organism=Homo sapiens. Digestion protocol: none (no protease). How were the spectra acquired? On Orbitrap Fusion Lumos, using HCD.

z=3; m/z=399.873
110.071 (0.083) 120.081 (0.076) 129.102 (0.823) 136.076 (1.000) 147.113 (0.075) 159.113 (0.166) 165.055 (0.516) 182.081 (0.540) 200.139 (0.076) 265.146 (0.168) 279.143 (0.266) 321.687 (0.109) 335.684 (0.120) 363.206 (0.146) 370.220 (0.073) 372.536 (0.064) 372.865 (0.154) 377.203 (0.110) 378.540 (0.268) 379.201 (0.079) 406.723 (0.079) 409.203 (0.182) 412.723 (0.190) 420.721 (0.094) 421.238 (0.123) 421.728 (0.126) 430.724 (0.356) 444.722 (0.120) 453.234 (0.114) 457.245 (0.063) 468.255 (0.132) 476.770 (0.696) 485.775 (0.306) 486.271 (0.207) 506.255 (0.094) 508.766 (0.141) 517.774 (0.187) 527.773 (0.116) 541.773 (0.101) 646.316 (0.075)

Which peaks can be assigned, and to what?
Imm-Y 136.08, y1 182.08, prec-CH4SO+++ 378.54, b4++ 279.14, b6++ 409.20, y3-H2O 363.21, b8++ 508.77, b7++ 444.72, b5++ 335.68

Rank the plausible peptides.
  RERDLM[+15.9949]AKY | 0.99

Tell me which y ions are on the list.
y1.

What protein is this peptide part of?
TBC1 domain family member 2B (TBC1D2B, Q9UPU7), residues 520 to 528.

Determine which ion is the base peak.
Ion: Imm-Y. m/z: 136.076. Corresponds to the immonium ion of tyrosine.